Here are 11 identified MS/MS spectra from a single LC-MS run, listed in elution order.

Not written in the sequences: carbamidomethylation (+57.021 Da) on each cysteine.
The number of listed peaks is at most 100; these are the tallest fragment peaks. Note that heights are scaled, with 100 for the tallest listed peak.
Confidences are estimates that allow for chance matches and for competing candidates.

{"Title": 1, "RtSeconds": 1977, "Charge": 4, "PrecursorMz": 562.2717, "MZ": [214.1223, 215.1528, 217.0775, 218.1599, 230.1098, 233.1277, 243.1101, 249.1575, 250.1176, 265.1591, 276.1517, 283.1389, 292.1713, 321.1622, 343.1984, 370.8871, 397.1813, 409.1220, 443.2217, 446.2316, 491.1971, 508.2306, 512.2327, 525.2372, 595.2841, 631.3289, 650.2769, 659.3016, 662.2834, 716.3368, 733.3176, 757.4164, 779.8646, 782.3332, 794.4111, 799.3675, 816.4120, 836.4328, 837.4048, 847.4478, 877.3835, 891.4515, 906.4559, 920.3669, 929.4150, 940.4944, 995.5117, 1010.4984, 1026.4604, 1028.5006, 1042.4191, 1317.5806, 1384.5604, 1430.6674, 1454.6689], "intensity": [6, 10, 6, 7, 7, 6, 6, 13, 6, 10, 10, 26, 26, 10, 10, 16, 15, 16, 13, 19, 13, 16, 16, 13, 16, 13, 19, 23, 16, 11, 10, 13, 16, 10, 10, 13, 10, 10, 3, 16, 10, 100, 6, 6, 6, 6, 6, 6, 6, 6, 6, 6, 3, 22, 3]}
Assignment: YKPANNQIECHPYLNQEK (0.99)
Bond coverage: 10 of 17
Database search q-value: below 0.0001
Interpreted peaks:
y7	891.4515
int(PAN)	283.1389
b2	292.1713
y10 2+	659.3016
y11	1430.6674
y7 2+	446.2316
y10-H2O 2+	650.2769
y12 2+	779.8646
int(PANN)	397.1813
y5	631.3289
int(PANNQ)	525.2372
b4-NH3	443.2217
b7-NH3	799.3675
b7	816.4120
y2	276.1517
y6	794.4111
y15 2+	929.4150
y8-H2O	1010.4984
y8	1028.5006
y10	1317.5806

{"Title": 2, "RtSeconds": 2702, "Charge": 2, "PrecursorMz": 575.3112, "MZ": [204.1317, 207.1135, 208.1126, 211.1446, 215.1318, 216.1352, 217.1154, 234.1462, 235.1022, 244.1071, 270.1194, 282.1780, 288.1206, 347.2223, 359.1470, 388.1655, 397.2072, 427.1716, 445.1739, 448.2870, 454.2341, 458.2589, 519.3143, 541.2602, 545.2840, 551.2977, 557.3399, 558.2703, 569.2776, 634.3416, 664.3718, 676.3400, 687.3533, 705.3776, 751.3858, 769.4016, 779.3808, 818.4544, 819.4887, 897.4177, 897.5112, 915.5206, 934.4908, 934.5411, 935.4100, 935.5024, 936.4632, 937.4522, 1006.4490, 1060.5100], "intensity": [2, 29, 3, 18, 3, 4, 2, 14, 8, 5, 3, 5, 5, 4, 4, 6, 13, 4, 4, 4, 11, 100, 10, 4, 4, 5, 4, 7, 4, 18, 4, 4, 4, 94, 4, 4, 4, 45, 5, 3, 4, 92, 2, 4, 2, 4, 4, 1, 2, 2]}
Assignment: AYPLADATLSK (0.99)
Bond coverage: 7 of 10
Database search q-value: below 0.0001
Interpreted peaks:
y9 2+	458.2589
y7	705.3776
y9	915.5206
y8	818.4544
a2	207.1135
int(PL)	211.1446
y6	634.3416
y2	234.1462
int(PLAD)	397.2072
y5	519.3143
int(DAT)	288.1206
y3	347.2223
y2-H2O	216.1352
y9-H2O	897.5112
y2-NH3	217.1154

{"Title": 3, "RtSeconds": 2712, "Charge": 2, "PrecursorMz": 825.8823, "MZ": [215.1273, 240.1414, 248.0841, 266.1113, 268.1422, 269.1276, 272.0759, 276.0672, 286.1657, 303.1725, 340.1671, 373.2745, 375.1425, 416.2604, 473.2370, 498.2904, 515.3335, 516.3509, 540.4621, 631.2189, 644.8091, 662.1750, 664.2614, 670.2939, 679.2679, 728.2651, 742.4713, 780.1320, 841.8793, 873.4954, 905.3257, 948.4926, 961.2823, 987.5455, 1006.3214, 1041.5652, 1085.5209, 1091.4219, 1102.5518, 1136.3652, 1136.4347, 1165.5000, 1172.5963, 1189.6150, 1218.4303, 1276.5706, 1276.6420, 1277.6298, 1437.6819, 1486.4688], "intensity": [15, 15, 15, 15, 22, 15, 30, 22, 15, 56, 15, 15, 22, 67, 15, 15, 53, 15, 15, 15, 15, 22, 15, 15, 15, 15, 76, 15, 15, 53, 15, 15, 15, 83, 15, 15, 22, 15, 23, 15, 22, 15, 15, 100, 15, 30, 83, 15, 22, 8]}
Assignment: VDCSSDNMNIVIQR (0.99)
Bond coverage: 9 of 13
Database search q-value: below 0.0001
Interpreted peaks:
y10	1189.6150
y11	1276.6420
y8	987.5455
y6	742.4713
y3	416.2604
y2	303.1725
y4	515.3335
y7	873.4954
y9	1102.5518
int(DC)	276.0672
y9-NH3	1085.5209
b10	1136.4347
b9-NH3	1006.3214

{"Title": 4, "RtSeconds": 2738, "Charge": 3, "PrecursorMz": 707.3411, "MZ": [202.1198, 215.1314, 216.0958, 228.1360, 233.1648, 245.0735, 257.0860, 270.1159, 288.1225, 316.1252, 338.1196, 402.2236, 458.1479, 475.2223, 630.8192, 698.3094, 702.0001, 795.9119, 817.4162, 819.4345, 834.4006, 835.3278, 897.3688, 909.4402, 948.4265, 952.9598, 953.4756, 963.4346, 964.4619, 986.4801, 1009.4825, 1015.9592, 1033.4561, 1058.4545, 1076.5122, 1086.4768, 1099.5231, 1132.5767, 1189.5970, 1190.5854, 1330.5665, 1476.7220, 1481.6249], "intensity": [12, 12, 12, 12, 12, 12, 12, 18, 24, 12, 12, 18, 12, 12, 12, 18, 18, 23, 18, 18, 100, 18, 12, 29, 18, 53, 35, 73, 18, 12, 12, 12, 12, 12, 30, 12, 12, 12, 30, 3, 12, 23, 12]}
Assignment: TNSNNIDTALIEGESREEK (0.90)
Bond coverage: 8 of 18
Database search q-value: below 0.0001
Interpreted peaks:
y7	834.4006
y8	963.4346
y17 2+	952.9598
y9	1076.5122
y10	1189.5970
y16 2+	909.4402
y13	1476.7220
b2	216.0958
int(NSN)	316.1252
y11 2+	630.8192

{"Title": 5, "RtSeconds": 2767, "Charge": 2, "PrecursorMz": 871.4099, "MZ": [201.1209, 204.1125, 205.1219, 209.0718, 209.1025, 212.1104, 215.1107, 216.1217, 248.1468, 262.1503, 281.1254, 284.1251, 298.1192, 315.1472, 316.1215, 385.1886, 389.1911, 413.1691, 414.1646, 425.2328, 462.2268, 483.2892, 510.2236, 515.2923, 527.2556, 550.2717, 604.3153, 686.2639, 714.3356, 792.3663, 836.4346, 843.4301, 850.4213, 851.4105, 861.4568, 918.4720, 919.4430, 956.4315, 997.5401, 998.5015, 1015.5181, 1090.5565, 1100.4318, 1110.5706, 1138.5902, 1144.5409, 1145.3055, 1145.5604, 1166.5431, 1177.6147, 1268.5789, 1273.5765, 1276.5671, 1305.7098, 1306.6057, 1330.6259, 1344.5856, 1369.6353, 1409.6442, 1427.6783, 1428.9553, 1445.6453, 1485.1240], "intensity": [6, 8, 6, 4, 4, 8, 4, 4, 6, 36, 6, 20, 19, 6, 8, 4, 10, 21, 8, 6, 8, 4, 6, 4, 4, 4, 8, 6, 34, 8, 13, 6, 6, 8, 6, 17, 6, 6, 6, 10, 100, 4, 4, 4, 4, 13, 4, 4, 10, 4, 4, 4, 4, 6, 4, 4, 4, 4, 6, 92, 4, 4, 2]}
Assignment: WQPGEEPGGSIVQDSR (0.99)
Bond coverage: 9 of 15
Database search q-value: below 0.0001
Interpreted peaks:
y10	1015.5181
y14	1427.6783
y2	262.1503
y14 2+	714.3356
int(PGEE)	413.1691
int(PGE)	284.1251
b2-NH3	298.1192
y9	918.4720
y11	1144.5409
y10-NH3	998.5015
y5	604.3153
b2	315.1472
int(PGEEP)	510.2236
y8-H2O	843.4301
y8	861.4568
y14-H2O	1409.6442
y12	1273.5765
y13	1330.6259

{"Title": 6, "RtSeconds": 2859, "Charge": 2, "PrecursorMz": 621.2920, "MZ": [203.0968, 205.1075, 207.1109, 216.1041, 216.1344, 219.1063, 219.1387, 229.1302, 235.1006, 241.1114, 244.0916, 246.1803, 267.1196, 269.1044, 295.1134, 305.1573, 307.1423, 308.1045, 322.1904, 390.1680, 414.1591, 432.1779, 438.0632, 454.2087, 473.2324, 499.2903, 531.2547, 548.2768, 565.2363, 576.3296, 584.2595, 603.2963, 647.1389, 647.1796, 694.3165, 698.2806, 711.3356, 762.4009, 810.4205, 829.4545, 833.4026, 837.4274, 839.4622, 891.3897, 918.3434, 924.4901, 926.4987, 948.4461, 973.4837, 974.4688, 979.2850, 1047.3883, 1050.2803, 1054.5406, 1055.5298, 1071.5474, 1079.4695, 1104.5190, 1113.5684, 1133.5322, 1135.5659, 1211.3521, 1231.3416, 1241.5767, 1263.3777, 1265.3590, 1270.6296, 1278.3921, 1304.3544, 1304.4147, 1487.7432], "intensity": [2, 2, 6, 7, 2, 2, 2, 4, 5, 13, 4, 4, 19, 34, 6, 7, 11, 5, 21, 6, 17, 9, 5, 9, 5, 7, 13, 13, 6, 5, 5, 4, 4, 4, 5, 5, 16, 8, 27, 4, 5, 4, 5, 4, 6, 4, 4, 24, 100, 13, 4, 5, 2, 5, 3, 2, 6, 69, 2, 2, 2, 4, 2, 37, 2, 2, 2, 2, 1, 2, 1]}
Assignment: HMYVYPEFR (0.99)
Bond coverage: 6 of 8
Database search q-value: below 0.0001
Interpreted peaks:
y7	973.4837
y8	1104.5190
precursor	1241.5767
b2	269.1044
y6	810.4205
y2	322.1904
int(MY-CO)	267.1196
b3-H2O	414.1591
y5	711.3356
y4	548.2768
y4-NH3	531.2547
a2	241.1114
b3	432.1779
y2-NH3	305.1573
int(YPE)	390.1680
int(MY)	295.1134
y5-NH3	694.3165

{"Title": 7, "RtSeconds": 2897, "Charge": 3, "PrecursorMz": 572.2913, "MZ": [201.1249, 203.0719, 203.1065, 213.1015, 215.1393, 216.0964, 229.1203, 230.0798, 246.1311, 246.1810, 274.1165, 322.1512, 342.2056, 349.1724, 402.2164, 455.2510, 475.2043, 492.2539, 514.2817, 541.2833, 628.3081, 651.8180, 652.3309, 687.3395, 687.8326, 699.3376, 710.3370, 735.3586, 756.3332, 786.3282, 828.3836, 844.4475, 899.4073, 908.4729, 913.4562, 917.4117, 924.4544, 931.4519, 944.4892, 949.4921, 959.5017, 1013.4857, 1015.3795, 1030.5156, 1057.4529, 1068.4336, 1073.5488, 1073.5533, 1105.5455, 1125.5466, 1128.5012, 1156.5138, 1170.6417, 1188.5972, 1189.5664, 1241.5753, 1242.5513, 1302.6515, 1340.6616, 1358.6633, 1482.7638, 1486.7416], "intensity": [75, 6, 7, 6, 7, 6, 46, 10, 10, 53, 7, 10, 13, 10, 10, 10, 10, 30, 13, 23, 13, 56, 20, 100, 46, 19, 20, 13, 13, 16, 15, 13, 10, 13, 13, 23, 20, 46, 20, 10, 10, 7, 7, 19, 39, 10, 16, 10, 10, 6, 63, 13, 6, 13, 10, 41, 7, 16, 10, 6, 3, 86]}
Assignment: DLLANDEAERLNDVK (0.90)
Bond coverage: 6 of 14
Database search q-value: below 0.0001
Interpreted peaks:
y12 2+	687.3395
y13	1486.7416
a2	201.1249
y11 2+	651.8180
y2	246.1810
b2	229.1203
y11	1302.6515
b3	342.2056
b13 2+	735.3586
y10	1188.5972
y9	1073.5533

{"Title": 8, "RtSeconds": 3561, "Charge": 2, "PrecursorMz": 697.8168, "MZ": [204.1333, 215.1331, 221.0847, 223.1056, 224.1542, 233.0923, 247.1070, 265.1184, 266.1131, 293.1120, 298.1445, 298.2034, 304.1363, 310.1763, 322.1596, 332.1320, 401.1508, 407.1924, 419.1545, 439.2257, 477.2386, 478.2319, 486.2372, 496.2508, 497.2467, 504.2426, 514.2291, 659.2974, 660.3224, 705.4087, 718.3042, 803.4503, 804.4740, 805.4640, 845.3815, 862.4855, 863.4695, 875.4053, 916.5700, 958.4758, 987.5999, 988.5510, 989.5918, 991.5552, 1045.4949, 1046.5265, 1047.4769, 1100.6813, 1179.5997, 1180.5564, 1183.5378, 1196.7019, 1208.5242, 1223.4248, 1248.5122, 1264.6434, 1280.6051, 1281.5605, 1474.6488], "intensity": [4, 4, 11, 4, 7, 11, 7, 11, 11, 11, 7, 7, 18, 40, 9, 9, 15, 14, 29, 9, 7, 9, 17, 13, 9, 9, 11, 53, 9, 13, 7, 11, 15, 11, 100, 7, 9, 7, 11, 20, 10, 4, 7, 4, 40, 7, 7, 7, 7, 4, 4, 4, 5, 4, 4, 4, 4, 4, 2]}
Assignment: EGYSIWYGEYK (0.99)
Bond coverage: 7 of 10
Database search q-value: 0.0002
Interpreted peaks:
y6	845.3815
y5	659.2974
y8	1045.4949
y2	310.1763
b4-H2O	419.1545
y7	958.4758
int(EY)	293.1120
int(EY-CO)	265.1184
y3	439.2257
y4-H2O	478.2319
b10	1248.5122

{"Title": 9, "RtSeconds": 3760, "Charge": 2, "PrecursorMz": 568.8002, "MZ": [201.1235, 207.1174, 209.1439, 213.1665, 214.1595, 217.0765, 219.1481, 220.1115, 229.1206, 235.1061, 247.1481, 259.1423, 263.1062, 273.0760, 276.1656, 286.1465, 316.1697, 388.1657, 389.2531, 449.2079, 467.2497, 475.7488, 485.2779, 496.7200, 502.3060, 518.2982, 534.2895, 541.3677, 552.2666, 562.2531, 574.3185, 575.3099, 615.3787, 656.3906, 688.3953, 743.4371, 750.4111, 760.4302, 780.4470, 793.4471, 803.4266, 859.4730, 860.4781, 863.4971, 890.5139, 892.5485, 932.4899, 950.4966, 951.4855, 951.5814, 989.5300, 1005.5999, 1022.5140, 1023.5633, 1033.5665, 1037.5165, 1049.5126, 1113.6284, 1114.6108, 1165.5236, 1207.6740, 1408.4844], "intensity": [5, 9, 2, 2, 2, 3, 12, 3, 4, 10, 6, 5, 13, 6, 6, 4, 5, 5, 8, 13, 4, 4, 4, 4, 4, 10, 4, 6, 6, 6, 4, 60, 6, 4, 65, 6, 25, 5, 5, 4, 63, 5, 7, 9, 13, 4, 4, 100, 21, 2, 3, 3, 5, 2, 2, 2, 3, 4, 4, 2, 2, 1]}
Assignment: SVFDLGEITR (0.99)
Bond coverage: 7 of 9
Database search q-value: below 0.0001
Interpreted peaks:
y8	950.4966
y6	688.3953
y7	803.4266
y5	575.3099
b4	449.2079
y4	518.2982
y3	389.2531
y2	276.1656
int(DL-CO)	201.1235
y2-NH3	259.1423
b3-H2O	316.1697
y8-H2O	932.4899
int(DL)	229.1206
y8 2+	475.7488

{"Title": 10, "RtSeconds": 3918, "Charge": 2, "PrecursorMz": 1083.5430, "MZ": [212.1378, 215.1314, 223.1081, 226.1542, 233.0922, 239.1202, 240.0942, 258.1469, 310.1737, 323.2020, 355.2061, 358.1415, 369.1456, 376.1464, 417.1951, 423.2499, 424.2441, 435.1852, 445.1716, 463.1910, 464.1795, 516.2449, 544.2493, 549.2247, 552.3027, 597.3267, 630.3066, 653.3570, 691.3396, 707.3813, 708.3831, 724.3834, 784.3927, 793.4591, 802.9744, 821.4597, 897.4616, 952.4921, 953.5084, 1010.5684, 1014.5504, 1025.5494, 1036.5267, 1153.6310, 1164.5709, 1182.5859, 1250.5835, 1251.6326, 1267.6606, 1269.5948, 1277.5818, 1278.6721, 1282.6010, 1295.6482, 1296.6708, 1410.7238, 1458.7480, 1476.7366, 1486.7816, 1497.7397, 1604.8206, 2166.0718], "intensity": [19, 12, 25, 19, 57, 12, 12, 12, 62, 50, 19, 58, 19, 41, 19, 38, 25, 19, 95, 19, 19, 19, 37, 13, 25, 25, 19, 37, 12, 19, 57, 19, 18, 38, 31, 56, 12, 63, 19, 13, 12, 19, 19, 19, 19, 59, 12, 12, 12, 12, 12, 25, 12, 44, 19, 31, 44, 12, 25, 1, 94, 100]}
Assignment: [-17.0265]-QTYSVPPKEQQIMTELYK (0.99)
Bond coverage: 10 of 17
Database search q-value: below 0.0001
Interpreted peaks:
precursor	2166.0718
b4-H2O	445.1716
y13	1604.8206
y2	310.1737
b3-H2O	358.1415
b3	376.1464
b5-H2O	544.2493
y5	653.3570
y11	1410.7238
y4	552.3027
a4	435.1852
b4	463.1910
y8	1025.5494
y6	784.3927
y7	897.4616
b11	1269.5948

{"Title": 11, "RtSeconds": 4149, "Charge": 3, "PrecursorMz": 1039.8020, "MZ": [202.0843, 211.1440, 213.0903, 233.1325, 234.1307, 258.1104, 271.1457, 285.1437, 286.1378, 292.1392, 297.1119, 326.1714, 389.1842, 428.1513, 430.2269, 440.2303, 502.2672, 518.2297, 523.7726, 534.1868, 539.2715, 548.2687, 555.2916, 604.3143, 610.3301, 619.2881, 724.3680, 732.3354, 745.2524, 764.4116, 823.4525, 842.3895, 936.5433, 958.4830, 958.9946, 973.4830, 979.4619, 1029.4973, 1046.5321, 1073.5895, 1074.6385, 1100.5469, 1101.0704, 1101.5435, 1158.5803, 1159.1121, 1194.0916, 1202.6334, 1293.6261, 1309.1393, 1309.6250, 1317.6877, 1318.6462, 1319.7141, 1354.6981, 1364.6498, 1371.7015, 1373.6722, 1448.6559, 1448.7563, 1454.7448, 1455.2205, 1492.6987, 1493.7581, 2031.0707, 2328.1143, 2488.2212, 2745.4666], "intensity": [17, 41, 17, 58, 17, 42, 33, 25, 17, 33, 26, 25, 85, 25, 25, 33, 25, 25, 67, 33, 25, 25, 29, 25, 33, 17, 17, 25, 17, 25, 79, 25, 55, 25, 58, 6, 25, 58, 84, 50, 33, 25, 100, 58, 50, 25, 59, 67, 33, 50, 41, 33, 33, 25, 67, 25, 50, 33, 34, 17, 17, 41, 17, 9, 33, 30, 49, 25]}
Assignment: DTSNDEQGAAAIYTTMMDEHLGGVAVQHR (0.90)
Bond coverage: 10 of 28
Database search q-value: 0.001
Interpreted peaks:
y8	823.4525
y11	1202.6334
y18 2+	1029.4973
y9	936.5433
y10	1073.5895
y12	1317.6877
y3	440.2303
y5	610.3301
y22	2328.1143
y20 2+	1100.5469
y28-H2O 2+	1492.6987

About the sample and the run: This sample is of Oncorhynchus mykiss origin. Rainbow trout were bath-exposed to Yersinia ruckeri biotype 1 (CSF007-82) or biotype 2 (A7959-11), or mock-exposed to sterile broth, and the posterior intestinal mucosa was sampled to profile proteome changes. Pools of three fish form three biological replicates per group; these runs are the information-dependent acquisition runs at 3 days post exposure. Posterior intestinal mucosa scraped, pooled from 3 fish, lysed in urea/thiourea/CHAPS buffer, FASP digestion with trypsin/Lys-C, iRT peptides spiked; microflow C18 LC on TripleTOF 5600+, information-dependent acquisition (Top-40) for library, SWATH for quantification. Sample conditions: material: posterior intestinal mucosa; treatment: Yersinia ruckeri biotype 2 (A7959-11) bath exposure; time: 3 days post exposure; extract: FASP tryptic digest. The proteins had been digested by trypsin. Instrument used: TripleTOF 5600.